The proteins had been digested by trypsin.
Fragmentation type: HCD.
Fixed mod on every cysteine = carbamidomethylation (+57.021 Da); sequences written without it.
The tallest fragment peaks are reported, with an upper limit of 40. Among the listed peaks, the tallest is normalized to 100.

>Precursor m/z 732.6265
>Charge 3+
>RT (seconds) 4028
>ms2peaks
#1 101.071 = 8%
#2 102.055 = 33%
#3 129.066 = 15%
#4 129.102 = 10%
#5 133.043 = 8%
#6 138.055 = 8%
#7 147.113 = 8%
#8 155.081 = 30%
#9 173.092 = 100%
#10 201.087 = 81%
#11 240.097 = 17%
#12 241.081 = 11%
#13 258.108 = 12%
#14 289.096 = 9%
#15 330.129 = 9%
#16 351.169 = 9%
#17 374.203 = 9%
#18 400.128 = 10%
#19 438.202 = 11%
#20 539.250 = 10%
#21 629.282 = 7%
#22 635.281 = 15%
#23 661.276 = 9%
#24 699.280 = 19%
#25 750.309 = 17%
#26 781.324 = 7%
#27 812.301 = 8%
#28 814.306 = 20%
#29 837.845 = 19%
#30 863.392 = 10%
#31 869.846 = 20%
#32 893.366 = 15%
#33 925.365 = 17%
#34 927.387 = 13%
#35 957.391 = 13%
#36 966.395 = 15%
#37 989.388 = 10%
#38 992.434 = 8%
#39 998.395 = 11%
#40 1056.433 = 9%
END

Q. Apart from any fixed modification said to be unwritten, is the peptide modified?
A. Yes. What should be reported: oxidation on M17.

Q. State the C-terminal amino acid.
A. Lysine [K].

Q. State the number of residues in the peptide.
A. 18 residues long.

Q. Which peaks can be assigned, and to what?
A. {"y(1)": 147.113, "y(3)": 351.169, "y(4)": 438.202, "y(5)": 539.250, "y(6)": 699.280, "y(7)": 814.306, "y(8)": 927.387, "y(9)": 1056.433, "y(11)^2": 661.276, "y(14)^2": 869.846, "y(16)^2": 998.395, "b(2)": 201.087, "b(3)": 330.129, "y(1)-H2O": 129.102, "y(4)-CH4SO": 374.203, "y(6)-CH4SO": 635.281, "y(7)-CH4SO": 750.309, "y(8)-CH4SO": 863.392, "y(9)-CH4SO": 992.434, "y(11)-CH4SO^2": 629.282, "y(13)-NH3^2": 781.324, "y(14)-CH4SO^2": 837.845, "y(15)-NH3^2": 925.365, "y(16)-CH4SO^2": 966.395, "y(16)-H2O^2": 989.388, "a(2)": 173.092, "internal EQ-H2O": 240.097, "internal EQ": 258.108, "internal QC": 289.096, "Imm-Q": 101.071, "Imm-E": 102.055, "Imm-C(cam)": 133.043}

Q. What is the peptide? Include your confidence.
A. {"AEEQCQEHQELDCTSGM[Oxidation]K": "99%"}

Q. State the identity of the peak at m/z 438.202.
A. The annotation at m/z 438.202 is y(4), which stands for the last 4 residues (SGMK), charge 1+.

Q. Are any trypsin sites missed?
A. It has none.

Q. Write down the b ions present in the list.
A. b2 and b3.